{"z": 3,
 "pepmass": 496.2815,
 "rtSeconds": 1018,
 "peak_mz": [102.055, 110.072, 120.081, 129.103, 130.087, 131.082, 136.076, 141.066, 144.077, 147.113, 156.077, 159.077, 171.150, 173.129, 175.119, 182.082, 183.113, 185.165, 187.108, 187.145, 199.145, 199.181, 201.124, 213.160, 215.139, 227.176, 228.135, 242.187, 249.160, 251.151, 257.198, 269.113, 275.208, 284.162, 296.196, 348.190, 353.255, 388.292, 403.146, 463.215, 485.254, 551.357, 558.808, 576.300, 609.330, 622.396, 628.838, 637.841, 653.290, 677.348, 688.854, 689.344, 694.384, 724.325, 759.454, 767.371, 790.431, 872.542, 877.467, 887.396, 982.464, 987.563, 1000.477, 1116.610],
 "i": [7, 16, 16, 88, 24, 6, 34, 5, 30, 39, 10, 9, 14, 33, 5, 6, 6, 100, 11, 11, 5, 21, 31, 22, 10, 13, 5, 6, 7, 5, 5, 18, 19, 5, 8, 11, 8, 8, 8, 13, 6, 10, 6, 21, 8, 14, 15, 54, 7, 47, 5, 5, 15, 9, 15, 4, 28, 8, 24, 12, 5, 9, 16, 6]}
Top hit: VLGTEDLHAYLKK (prob. 99%)
Molecular formula: C68H111N17O20; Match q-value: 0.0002; Neutral mass: 1485.823 Da; Order not fixed by the main ion series: none
Assignments:
* 147.113 = y1
* 275.208 = y2
* 388.292 = y3
* 551.357 = y4
* 622.396 = y5
* 759.454 = y6
* 872.542 = y7
* 987.563 = y8
* 1116.610 = y9
* 558.808 = y9²⁺
* 609.330 = y10²⁺
* 637.841 = y11²⁺
* 694.384 = y12²⁺
* 213.160 = b2
* 129.103 = y1-H2O
* 130.087 = y1-NH3
* 257.198 = y2-H2O
* 628.838 = y11-H2O²⁺
* 185.165 = a2
* 242.187 = a3
* 131.082 = int. GT-CO
* 141.066 = int. GT-H2O
* 159.077 = int. GT
* 251.151 = int. LH
* 348.190 = int. AYL
* 403.146 = int. GTED
* 485.254 = int. LHAY
* 102.055 = E immonium
* 110.072 = H immonium
* 136.076 = Y immonium

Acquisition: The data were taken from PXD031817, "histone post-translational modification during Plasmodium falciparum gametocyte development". The sample was prepared from Plasmodium falciparum 3D7. Experimental condition: strain: 3D7; material: gametocytes; extract: acid-extracted histones, in-gel digest. Enzymatic digestion was performed using trypsin. Source instrument: Q Exactive Plus.